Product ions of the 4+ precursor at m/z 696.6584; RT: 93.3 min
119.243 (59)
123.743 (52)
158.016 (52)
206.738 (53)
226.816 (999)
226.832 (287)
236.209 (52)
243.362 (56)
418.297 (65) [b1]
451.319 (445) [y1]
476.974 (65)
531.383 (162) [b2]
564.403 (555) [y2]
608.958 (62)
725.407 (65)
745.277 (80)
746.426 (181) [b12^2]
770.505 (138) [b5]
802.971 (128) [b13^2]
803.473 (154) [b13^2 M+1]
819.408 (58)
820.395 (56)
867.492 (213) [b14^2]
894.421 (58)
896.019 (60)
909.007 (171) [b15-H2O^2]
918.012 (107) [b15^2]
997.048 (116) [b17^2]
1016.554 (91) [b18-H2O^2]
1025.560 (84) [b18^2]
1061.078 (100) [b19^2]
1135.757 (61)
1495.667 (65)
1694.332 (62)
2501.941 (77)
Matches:
#1 (+304.21)-LIPAAVEGGLHQ(+0.98)IETASGAVLK(+304.21) (very likely)
Modifications: a TMTpro tag on the N-terminus, deamidation on Q12 and a TMTpro tag on K22; Backbone bonds with an ion: 12 of 21; Order not shown by the fragments: P3-A5, V6-Q12, A16-S17

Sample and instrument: Proteins were cut into peptides with trypsin. Instrument = Orbitrap Fusion Lumos.